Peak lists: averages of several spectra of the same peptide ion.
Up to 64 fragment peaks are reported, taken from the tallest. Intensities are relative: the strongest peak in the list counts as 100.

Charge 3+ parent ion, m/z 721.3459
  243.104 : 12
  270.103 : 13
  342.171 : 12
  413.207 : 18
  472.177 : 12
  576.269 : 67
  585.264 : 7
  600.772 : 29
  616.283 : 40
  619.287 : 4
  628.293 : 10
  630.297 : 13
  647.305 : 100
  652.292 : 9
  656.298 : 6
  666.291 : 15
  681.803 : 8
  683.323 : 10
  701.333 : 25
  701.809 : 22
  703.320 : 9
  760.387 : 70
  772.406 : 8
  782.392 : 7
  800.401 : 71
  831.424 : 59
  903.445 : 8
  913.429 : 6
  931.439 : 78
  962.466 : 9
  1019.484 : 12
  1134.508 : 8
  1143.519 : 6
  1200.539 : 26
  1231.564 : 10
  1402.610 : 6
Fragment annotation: y2 = 243.104; y3 = 342.171; y4 = 413.207; y5 = 576.269; y6 = 647.305; y7 = 760.387; y8 = 831.424; y9 = 962.466; y10 = 1019.484; y11 = 1134.508; y12 = 1231.564; y12++ = 616.283; y13++ = 681.803; b5 = 630.297; b6 = 701.333; b7 = 800.401; b8 = 931.439; b10 = 1143.519; b11 = 1200.539; b11++ = 600.772; b12++ = 666.291; b13 = 1402.610; b13++ = 701.809; b6-H2O = 683.323; b7-H2O = 782.392; b8-H2O = 913.429; a7 = 772.406; a8 = 903.445; PDG internal = 270.103; PDGMA internal = 472.177; PDGMAL internal = 585.264
Top hit: LMFHTAVMPDGMALAYAVSH (99%)
PTMs: none
Monoisotopic mass: 2161.0159 Da
Order not fixed by the main ion series: L1-T5, S19-H20

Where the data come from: Origin (species): Zea mays. The spectra were recorded with CID fragmentation.